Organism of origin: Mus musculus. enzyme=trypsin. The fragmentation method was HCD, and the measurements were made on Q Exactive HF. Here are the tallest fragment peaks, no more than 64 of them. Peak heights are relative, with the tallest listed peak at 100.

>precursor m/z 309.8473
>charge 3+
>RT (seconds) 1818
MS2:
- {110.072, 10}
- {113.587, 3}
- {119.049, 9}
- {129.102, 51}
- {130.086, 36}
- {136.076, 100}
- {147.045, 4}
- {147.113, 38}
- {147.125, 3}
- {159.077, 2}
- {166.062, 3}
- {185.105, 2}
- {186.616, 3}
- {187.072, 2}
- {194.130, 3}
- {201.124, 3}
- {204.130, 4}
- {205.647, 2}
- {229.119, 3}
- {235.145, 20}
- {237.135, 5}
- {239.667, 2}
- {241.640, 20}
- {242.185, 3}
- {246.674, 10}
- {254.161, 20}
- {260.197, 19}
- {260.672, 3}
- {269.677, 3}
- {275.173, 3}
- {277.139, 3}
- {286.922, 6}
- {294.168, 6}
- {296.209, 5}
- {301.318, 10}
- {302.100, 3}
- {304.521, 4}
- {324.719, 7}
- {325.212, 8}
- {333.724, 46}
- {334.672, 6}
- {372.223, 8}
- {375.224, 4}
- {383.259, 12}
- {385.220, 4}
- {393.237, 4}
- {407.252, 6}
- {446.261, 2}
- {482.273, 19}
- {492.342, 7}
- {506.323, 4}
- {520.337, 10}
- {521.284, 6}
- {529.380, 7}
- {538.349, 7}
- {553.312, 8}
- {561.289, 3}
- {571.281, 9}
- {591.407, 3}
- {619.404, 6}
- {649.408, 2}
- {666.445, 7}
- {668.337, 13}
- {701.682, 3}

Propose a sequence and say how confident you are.
PRIDADLK
P(correct): 0.99

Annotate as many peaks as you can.
y1-H2O = 129.102; y1-NH3 = 130.086; y1 = 147.113; b2-NH3 = 237.135; b4++ = 241.640; y2-H2O = 242.185; b2 = 254.161; y2 = 260.197; internal DAD = 302.100; b6++ = 334.672; y3 = 375.224; internal RID = 385.220; y4 = 446.261; b4 = 482.273; b5 = 553.312; y5 = 561.289; b6 = 668.337

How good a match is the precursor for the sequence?
Error in ppm: +1.7 (calculated m/z 309.8468).